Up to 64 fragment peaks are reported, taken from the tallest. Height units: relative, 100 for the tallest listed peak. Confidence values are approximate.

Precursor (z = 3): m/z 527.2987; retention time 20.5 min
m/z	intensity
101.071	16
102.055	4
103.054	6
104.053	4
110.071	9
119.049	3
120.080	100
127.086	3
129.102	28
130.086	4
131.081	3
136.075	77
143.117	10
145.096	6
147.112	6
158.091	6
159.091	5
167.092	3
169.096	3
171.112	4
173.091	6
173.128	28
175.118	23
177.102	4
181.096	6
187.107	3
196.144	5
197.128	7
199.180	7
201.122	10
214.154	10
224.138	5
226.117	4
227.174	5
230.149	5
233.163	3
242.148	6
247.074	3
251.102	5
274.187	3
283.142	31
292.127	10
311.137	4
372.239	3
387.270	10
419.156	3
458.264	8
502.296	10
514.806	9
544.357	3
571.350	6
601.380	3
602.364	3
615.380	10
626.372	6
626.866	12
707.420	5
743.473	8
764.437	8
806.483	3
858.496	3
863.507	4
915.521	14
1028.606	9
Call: FYQLLGDKLDIVR
Probability: 0.99
Precursor mass error: -1.7 ppm
Share of listed intensity explained: 66%
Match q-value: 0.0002
Measured neutral mass: 1578.874 Da
Ions assigned: y1 +R = 175.118, y2 +V = 274.187, y3 +I = 387.270, y4 +D = 502.296, y5 +L = 615.380, y6 +K = 743.473, y6²⁺ = 372.239, y7 +D = 858.496, y8 +G = 915.521, y8²⁺ = 458.264, y9 +L = 1028.606, y9²⁺ = 514.806, y10²⁺ +L = 571.350, b2 +FY = 311.137, y1-NH3 = 158.091, y11-H2O²⁺ = 626.372, y11-NH3²⁺ = 626.866, a2 = 283.142, internal LG-CO = 143.117, internal LG = 171.112, internal LL-CO = 199.180, internal QL-CO = 214.154, internal LL = 227.174, internal QL = 242.148, internal YQ = 292.127, imm. Q = 101.071, imm. F = 120.080, imm. Y = 136.075

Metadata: Protein cleavage by trypsin. Instrument: Q Exactive HF; fragmentation: HCD.